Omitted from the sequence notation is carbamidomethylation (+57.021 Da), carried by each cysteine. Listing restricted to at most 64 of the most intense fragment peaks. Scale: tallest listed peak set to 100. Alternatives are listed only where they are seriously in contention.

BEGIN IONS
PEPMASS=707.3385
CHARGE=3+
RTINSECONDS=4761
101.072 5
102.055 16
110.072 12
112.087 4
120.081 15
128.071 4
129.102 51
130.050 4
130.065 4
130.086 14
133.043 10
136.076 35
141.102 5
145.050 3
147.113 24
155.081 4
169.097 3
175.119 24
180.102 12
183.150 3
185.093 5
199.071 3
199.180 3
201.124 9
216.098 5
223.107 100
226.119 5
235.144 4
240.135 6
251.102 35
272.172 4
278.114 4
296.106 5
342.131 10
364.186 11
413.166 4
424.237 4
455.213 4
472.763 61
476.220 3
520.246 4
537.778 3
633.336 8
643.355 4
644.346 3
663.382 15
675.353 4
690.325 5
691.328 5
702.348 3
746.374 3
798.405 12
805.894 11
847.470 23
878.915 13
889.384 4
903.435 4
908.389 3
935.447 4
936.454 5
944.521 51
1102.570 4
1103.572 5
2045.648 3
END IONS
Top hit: SYLM(ox)TNYESAPPSPQYKK - probable, 90%
PTMs: oxidation on M4; Theoretical neutral mass: 2118.9932 Da; Intensity explained: 67%; Species: Homo sapiens; Measured neutral mass: 2118.994 Da
Fragment assignments:
- 101.072: imm(Q)
- 102.055: imm(E)
- 129.102: y(1)-H2O
- 130.086: y(1)-NH3
- 136.076: imm(Y)
- 141.102: internal AP-CO
- 147.113: y(1)
- 169.097: internal AP
- 185.093: internal PS
- 216.098: internal TN
- 223.107: a(2)
- 226.119: internal PQ
- 251.102: b(2)
- 278.114: internal NY
- 364.186: b(3)
- 424.237: y(7)^2
- 472.763: y(8)^2
- 476.220: internal LM(ox)TN
- 663.382: y(5)
- 847.470: y(7)
- 878.915: y(15)^2
- 889.384: b(7)
- 944.521: y(8)

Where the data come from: The specimen is from Homo sapiens. Recorded for this sample: strain: primary erythroid progenitor (CFU-E) cells; material: whole cell lysate; clinical group: healthy donor; treatment: unstimulated, growth factor deprived; method: label-free LC-MS/MS, Q Exactive. Digestion: trypsin. How were the ions fragmented? By HCD.